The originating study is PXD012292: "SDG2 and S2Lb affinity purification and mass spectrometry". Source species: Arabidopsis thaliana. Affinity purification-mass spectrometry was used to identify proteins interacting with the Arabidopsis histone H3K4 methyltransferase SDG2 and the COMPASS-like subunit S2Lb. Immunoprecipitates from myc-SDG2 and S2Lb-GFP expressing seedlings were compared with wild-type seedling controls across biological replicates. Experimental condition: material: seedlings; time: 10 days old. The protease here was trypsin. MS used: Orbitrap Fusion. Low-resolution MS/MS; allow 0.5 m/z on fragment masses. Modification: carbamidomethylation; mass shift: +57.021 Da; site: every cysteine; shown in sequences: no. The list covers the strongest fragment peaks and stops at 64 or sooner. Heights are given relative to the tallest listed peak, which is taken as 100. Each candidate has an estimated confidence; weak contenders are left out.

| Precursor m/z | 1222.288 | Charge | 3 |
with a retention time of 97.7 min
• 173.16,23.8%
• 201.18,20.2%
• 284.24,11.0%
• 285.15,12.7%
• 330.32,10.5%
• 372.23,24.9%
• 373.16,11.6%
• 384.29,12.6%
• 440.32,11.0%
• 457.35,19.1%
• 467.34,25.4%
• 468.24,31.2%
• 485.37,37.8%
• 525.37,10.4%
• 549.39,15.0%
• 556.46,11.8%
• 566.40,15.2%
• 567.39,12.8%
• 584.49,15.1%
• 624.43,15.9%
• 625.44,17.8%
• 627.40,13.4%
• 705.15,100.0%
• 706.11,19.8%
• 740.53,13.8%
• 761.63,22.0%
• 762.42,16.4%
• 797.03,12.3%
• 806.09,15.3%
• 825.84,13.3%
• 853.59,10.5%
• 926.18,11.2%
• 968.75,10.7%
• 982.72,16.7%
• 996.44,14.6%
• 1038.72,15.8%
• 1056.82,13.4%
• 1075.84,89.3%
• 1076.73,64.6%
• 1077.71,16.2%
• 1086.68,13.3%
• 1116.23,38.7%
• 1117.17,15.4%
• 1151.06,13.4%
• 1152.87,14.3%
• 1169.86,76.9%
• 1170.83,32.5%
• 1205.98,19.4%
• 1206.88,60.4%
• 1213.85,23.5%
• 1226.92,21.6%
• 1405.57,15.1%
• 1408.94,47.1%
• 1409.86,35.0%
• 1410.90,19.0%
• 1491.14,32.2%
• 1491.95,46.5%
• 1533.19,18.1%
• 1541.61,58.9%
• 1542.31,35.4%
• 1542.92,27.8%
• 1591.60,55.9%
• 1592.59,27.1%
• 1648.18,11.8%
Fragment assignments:
m/z 284.24: y2
m/z 627.40: y5
m/z 740.53: y6
m/z 853.59: y7
m/z 1038.72: y9
m/z 1408.94: y12
m/z 705.15: y12^2+
m/z 761.63: y13^2+
m/z 797.03: y14^2+
m/z 825.84: y15^2+
m/z 926.18: y17^2+
m/z 982.72: y18^2+
m/z 1226.92: y22^2+
m/z 1491.14: y27^2+
m/z 1541.61: y28^2+
m/z 201.18: b2
m/z 372.23: b4
m/z 485.37: b5
m/z 584.49: b6
m/z 1213.85: b12
m/z 467.34: b5-H2O
m/z 468.24: b5-NH3
m/z 566.40: b6-H2O
m/z 173.16: a2
m/z 457.35: a5
m/z 556.46: a6
m/z 1409.86: y12 isotope
Likeliest peptide: TVGNIVTGDDIQTQCVINSGALPCLANLLTQNHK
Conf.: 0.99
Next best: none
Calculated monoisotopic mass: 3663.8349 Da
Explained intensity: 42%
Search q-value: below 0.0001
Species: Arabidopsis thaliana
Neutral mass: 3663.842 Da
Residues whose order the peaks leave open: T1-V2, G3-N4, G8-Q12, T13-V16, N18-S19, P23-L25, A26-N27, T30-N32, H33-K34